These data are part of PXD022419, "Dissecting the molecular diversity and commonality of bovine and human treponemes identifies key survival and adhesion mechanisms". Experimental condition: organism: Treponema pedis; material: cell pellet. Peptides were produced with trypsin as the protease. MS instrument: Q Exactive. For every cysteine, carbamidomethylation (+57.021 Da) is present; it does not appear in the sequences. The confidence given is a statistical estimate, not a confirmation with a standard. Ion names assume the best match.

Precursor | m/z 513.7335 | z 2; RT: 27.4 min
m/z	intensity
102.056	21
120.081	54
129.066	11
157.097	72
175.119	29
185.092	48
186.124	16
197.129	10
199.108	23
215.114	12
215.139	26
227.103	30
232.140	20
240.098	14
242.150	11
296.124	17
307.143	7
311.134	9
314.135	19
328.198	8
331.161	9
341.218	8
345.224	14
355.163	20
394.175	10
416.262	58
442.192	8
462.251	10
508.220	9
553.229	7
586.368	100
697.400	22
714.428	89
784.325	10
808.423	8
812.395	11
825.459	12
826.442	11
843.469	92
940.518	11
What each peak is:
307.143	y2 +CK
394.175	y3 +S
508.220	y4 +N
784.325	y6 +FE
102.056	a1
215.139	a2
120.081	imm(F)
Top hit: ELFENSCK 0.90
Modifications: only the fixed ones
Calculated monoisotopic mass: 1025.4488 Da
Precursor mass error: +3.6 ppm
Matched intensity: 14%
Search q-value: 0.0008
Order not fixed by the main ion series: E1-L2, F3-E4, C7-K8
Further peaks fit a co-eluting peptide: SPEQAVAIGR/2 at m/z 514.28, with y1 175.119, b2 185.092, y2 232.140, b3 314.135, y3 345.224, y4 416.262, b4 442.192, y6 586.368, y7 714.428, y8 843.469, y9 940.518